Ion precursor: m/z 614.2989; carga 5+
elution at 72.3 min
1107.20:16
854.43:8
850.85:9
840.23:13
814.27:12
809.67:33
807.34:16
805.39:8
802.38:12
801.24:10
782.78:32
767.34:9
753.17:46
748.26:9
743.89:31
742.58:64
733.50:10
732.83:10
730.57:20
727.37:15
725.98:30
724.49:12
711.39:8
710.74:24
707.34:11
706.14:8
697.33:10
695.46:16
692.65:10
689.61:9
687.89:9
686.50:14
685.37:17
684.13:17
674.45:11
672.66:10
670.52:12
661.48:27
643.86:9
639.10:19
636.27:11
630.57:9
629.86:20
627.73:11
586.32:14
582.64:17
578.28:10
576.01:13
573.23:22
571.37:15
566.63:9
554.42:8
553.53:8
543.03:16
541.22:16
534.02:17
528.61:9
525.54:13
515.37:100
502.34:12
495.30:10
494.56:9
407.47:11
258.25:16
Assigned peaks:
258.25 b2
502.34 b4
515.37 y4
582.64 b11++
639.10 b12++
674.45 b6
695.46 b13++
724.49 y7-H2O
742.58 y7
743.89 b14-H2O++
753.17 b14++
782.78 y14++
809.67 b15++
840.23 y15++
1107.20 b20++
Proposed peptides: {"RTPFTASGESEILDLEGDMYLGGLPENR": 0.90}
Modified residues: none | Chemical formula: C132H207N35O47S | Precursor error: -0.8 ppm | Explained intensity: 41% | Bonds covered: 11 of 27 | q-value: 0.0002 | Observed mass: 3066.458 Da

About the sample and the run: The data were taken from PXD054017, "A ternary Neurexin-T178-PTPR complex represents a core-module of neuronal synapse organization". The study covers Mus musculus and Rattus norvegicus. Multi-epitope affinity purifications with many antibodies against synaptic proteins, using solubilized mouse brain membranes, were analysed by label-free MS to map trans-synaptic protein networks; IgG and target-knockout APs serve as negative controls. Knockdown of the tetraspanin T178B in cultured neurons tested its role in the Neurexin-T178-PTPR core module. The sample: material: brain membrane fraction; treatment: affinity purification with anti-NRX3; method: Orbitrap Elite, CID top10. Proteolytic enzyme: trypsin. Expect fragment mass errors of up to 0.5 m/z.